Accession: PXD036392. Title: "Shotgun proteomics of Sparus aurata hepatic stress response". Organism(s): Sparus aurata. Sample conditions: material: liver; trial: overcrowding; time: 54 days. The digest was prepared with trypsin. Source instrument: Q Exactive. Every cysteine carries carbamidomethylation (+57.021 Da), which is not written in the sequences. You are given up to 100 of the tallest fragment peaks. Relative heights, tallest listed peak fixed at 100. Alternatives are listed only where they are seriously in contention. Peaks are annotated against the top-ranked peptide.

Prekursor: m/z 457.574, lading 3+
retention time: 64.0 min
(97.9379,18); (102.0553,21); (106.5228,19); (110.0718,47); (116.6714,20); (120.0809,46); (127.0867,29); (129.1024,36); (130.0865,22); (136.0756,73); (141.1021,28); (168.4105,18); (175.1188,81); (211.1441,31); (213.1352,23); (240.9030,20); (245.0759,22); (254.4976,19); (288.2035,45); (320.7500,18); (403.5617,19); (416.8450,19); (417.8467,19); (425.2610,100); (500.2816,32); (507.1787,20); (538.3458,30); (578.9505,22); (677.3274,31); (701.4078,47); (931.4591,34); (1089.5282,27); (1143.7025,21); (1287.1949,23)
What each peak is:
- y1 +R, 175.1188
- y2 +I, 288.2035
- y3 +H, 425.2610
- y3(2+), 213.1352
- y4 +I, 538.3458
- y5 +Y, 701.4078
- y7 +DD, 931.4591
- y9 +GT, 1089.5282
- b2 +LP, 211.1441
- imm H, 110.0718
- imm Y, 136.0756
Best match: LPAGTDDYIHIR, probability 0.99
Calculated mass: 1369.6990 Da
Intensity explained: 50%
Cleavages seen: 8 of 11
Protein: Eukaryotic translation initiation factor 1 (EIF1, A0A671XJM8)
Residues: 23-34